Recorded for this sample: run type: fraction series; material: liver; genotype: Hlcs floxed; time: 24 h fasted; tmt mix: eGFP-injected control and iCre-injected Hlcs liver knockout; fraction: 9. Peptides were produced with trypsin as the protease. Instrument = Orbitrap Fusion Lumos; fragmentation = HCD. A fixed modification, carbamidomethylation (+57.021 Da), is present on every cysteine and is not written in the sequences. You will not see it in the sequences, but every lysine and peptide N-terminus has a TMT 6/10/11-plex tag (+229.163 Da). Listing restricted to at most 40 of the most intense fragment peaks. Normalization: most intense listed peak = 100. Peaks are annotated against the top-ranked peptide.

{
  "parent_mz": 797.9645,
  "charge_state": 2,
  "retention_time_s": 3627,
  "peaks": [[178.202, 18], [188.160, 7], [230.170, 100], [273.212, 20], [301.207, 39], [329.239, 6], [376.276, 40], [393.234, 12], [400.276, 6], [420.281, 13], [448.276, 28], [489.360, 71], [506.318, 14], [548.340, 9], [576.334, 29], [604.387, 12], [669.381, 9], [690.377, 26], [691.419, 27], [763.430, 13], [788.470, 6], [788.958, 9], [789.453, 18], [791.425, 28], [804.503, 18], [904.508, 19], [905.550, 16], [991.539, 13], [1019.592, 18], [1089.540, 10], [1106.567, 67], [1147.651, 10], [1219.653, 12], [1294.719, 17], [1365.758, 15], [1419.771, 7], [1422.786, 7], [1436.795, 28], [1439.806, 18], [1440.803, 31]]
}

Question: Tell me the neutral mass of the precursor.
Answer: Taking the proton mass 1.00728 off the m/z and then multiplying by 2 gives 1593.914 Da.

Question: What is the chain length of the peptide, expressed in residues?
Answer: It contains 10 residues.

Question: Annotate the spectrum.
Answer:
  376.276 y1
  489.360 y2
  604.387 y3
  691.419 y4
  804.503 y5
  905.550 y6
  1019.592 y7
  1147.651 y8
  1294.719 y9
  301.207 b1
  448.276 b2
  576.334 b3
  690.377 b4
  791.425 b5
  904.508 b6
  991.539 b7
  1106.567 b8
  1219.653 b9
  1089.540 b8-NH3
  273.212 a1
  420.281 a2
  548.340 a3
  763.430 a5
  788.958 parent-H2O++
  789.453 parent-NH3++
  230.170 whole tag

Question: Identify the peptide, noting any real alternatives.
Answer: AFQNTLSDLK
Confidence in the match: very strong

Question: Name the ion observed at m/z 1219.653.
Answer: The peak at m/z 1219.653 is the ion b9, which here means the first 9 residues (AFQNTLSDL), charge 1+.

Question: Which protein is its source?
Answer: Aldo-keto reductase family 1 member B7 (Akr1b7, P21300), residues 92 to 101; number of other genes with the same peptide: 1.